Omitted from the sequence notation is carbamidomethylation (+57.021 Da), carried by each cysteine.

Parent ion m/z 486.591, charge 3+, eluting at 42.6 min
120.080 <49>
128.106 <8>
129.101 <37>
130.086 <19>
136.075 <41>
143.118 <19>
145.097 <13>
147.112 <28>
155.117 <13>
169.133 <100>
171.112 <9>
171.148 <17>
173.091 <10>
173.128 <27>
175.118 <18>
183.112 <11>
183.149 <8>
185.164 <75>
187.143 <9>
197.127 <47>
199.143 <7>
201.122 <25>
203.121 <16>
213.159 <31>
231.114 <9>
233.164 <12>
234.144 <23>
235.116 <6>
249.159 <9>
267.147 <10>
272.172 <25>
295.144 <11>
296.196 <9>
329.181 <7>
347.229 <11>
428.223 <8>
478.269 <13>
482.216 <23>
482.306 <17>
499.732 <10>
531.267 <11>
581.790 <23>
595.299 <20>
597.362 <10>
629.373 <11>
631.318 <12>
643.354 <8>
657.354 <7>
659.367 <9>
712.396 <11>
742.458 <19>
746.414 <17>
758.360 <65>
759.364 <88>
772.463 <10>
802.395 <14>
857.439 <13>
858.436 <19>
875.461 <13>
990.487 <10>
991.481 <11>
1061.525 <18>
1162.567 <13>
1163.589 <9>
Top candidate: PVVTADYDHIISK
Est. probability: 99%
Bond coverage: 10 of 12; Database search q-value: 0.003; Protein: glutamate--tRNA ligase (ears-1, Q23315); Location: 619-631; Observed mass: 1456.751 Da; Cleavage: one end was not made by the enzyme
Ions assigned:
120.080 <49> ?
128.106 <8> ?
129.101 <37> y1-H2O
130.086 <19> y1-NH3
136.075 <41> Y immonium
143.118 <19> ?
145.097 <13> ?
147.112 <28> y1
155.117 <13> ?
169.133 <100> a2
171.112 <9> ?
171.148 <17> ?
173.091 <10> ?
173.128 <27> ?
175.118 <18> ?
183.112 <11> ?
183.149 <8> ?
185.164 <75> ?
187.143 <9> ?
197.127 <47> b2
199.143 <7> ?
201.122 <25> ?
203.121 <16> ?
213.159 <31> ?
231.114 <9> ?
233.164 <12> ?
234.144 <23> y2
235.116 <6> ?
249.159 <9> ?
267.147 <10> ?
272.172 <25> ?
295.144 <11> ?
296.196 <9> b3
329.181 <7> ?
347.229 <11> y3
428.223 <8> ?
478.269 <13> ?
482.216 <23> ?
482.306 <17> ?
499.732 <10> b9++
531.267 <11> y9++
581.790 <23> y10++
595.299 <20> ?
597.362 <10> ?
629.373 <11> ?
631.318 <12> y11++
643.354 <8> ?
657.354 <7> ?
659.367 <9> ?
712.396 <11> y6
742.458 <19> ?
746.414 <17> ?
758.360 <65> ?
759.364 <88> ?
772.463 <10> ?
802.395 <14> ?
857.439 <13> ?
858.436 <19> y7-NH3
875.461 <13> y7
990.487 <10> y8
991.481 <11> y8 13C
1061.525 <18> y9
1162.567 <13> y10
1163.589 <9> ?

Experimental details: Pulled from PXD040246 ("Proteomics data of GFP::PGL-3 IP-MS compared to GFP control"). Sample: Caenorhabditis elegans. Recorded for this sample: material: embryos; treatment: heat stress (26 °C); extract: GFP-Trap immunoprecipitation. Cleavage enzyme: trypsin. The fragmentation method was HCD, and the measurements were made on Orbitrap Exploris 480.